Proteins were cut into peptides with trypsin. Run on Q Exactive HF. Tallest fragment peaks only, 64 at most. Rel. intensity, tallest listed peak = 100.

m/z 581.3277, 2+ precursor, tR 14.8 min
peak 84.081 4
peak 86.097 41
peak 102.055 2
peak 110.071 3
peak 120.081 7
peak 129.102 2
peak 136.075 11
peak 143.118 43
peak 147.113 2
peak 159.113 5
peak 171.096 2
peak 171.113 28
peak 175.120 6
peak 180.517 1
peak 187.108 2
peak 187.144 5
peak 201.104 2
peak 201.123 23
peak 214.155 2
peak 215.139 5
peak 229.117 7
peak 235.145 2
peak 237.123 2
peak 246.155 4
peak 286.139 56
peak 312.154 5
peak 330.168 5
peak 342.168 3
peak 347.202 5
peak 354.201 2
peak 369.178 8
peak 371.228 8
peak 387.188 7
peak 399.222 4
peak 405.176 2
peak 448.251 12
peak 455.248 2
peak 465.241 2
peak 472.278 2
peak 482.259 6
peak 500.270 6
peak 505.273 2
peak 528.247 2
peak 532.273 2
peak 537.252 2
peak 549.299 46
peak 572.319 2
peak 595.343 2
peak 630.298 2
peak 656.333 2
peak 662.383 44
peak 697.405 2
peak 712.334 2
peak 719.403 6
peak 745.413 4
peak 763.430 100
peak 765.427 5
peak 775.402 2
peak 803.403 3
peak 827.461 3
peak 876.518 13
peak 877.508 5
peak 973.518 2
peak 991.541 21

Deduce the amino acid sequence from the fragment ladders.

Taking the precursor at m/z 581.3277 with its charge of 2+, we get a neutral mass of 1160.641 Da.

y ladder (C-terminus first), start = water + proton (19.018):
y1 175.120: +156.102 = R
y2 246.155: +71.035 = A
y3 347.202: +101.047 = T
y4 448.251: +101.049 = T
y5 549.299: +101.048 = T
y6 662.383: +113.084 = L/I
y7 763.430: +101.047 = T
y8 876.518: +113.088 = L/I
y9 991.541: +115.023 = D
Intact peptide (MH+) less the final y ion: 170.11 = a gap that could be A + V, or G + L/I

b series from the N-terminal end, starting value H+ (1.007):
b2 171.113: +170.106 = a gap that could be A + V, or G + L/I
b3 286.139: +115.026 = D
b4 399.222: +113.083 = L/I
b5 500.270: +101.048 = T

Result: <gap 170.106>DLTLTTTAR, incomplete where a mass is shown. Each L may be isoleucine.

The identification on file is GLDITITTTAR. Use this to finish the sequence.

The gap of 170.106 is GL, calculated 170.106.
The whole peptide comes to 1160.640 Da, against 1160.641 measured.

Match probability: 0.99
Interpreted peaks: imm L/I = 86.10, a2 = 143.12, b2 = 171.11, y1 = 175.12, int. IT-CO = 187.14, int. LD-CO = 201.12, int. IT = 215.14, int. LD = 229.12, y2 = 246.16, b3 = 286.14, int. DIT-H2O = 312.15, int. DIT = 330.17, y3 = 347.20, a4 = 371.23, b4 = 399.22, y4 = 448.25, a5 = 472.28, b5-H2O = 482.26, b5 = 500.27, y5-NH3 = 532.27, y5 = 549.30, p-H2O++ = 572.32, b6-H2O = 595.34, y6 = 662.38, y7-H2O = 745.41, y7 = 763.43, y8 = 876.52, y9 = 991.54